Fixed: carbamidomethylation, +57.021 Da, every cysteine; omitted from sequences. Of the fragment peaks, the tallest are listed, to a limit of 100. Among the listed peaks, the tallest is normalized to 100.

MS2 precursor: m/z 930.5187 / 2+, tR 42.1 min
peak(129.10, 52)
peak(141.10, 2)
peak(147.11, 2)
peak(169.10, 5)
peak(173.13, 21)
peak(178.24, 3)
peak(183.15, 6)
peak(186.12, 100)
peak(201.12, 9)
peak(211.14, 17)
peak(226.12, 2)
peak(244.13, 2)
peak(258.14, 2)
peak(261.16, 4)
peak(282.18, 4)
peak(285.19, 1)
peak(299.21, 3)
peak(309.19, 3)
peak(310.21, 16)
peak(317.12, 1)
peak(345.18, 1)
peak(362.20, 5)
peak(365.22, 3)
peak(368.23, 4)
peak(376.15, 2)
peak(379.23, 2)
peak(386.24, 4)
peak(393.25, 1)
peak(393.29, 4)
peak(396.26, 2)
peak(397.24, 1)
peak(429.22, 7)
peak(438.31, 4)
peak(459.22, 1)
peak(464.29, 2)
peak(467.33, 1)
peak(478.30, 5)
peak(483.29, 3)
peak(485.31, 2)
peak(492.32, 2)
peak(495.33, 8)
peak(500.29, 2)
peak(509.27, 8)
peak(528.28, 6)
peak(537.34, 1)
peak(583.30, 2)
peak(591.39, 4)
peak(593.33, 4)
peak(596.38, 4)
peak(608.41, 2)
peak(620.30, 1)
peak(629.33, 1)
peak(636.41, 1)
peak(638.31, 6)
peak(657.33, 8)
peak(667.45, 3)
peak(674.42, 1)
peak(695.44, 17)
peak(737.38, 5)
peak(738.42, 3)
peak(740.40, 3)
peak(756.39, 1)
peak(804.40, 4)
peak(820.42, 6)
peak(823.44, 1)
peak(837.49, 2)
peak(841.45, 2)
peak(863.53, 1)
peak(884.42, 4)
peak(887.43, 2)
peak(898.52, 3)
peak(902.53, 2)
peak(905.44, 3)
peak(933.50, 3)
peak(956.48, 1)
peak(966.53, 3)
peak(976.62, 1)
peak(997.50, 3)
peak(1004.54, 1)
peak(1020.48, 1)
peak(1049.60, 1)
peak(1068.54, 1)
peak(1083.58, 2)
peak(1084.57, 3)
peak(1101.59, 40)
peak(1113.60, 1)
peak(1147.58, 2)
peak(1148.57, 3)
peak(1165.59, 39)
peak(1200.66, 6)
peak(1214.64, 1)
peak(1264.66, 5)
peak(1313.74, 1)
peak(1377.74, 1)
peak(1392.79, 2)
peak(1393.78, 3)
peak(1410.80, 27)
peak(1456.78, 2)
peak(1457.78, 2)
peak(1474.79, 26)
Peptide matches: {"SIGKPLVPAIM[Oxidation]VEFTNK": "99%"}
PTMs: oxidation on M11
Molecular formula: C85H142N20O24S
Monoisotopic mass: 1859.0227 Da
Error: +0.1 ppm
Share of listed intensity explained: 64%
Assigned peaks:
- y1-H2O, 129.10
- y1, 147.11
- a2, 173.13
- b2, 201.12
- y2-NH3, 244.13
- b3, 258.14
- y2, 261.16
- internal PAI, 282.18
- internal IGK, 299.21
- internal PLV, 310.21
- y3-NH3, 345.18
- y3, 362.20
- b4-H2O, 368.23
- internal M[Oxidation]VE, 376.15
- b4, 386.24
- internal IGKP, 396.26
- internal PAIM[Oxidation], 429.22
- internal KPLV, 438.31
- internal PLVPA, 478.30
- b5, 483.29
- y4, 509.27
- internal PAIM[Oxidation]V, 528.28
- y10^2, 583.30
- internal PLVPAI, 591.39
- b6, 596.38
- y5-H2O, 620.30
- y5, 638.31
- internal PAIM[Oxidation]VE, 657.33
- a7, 667.45
- b7, 695.44
- y6, 737.38
- y7-CH4SO, 820.42
- b9, 863.53
- y7, 884.42
- prec-CH4SO^2, 898.52
- y8-CH4SO, 933.50
- b10, 976.62
- y8, 997.50
- y9-CH4SO, 1004.54
- y9, 1068.54
- y10-CH4SO, 1101.59
- y10-H2O, 1147.58
- y10-NH3, 1148.57
- y10, 1165.59
- y11-CH4SO, 1200.66
- y11, 1264.66
- y12-CH4SO, 1313.74
- y12, 1377.74
- y13-CH4SO, 1410.80
- y13-H2O, 1456.78
- y13-NH3, 1457.78
- y13, 1474.79

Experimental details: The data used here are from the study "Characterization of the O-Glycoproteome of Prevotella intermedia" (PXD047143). organism=Prevotella intermedia ATCC 25611 = DSM 20706. Sample conditions: strain: ATCC 25611. Digest: trypsin. Acquisition was done on Orbitrap Fusion Lumos.